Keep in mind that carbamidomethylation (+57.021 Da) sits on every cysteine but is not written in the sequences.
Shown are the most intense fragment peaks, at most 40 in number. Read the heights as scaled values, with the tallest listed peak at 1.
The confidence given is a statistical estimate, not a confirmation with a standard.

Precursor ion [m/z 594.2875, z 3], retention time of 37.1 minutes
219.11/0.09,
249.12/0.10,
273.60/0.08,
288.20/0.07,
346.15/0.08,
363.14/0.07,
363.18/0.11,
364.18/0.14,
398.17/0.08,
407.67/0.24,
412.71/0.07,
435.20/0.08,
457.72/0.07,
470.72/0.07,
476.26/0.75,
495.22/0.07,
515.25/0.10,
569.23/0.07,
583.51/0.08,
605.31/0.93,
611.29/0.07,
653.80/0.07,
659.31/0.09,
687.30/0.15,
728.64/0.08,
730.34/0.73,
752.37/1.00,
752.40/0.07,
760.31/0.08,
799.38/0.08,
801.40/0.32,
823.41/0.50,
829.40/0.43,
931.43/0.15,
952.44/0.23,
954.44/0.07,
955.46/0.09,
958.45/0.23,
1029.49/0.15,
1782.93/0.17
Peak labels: 363.18 = y3 +MGR | 476.26 = y4 +L | 605.31 = y5 +E | 752.37 = y6 +F | 823.41 = y7 +A | 952.44 = y8 +E | 659.31 = b7 | 730.34 = b8 +A | 829.40 = b9 +V | 958.45 = b10 +E | 1029.49 = b11 +A | 515.25 = b11^2 | 346.15 = y3-NH3 | 470.72 = b10-H2O^2 | 219.11 = int AF
What it could be:
1. AKDETGGAVEAFELMGR (99%)
Monoisotopic mass: 1779.8461 Da
Precursor mass error: -3.1 ppm
Bonds covered: 8 of 16
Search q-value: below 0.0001
Taxon: Caulobacter vibrioides
Measured neutral mass: 1779.841 Da

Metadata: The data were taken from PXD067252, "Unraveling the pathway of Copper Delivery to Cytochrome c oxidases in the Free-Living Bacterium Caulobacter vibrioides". This one is from Caulobacter vibrioides NA1000. Conditions of this sample: strain: NA1000; material: whole cells. Digestion protease: trypsin. Run on timsTOF Pro.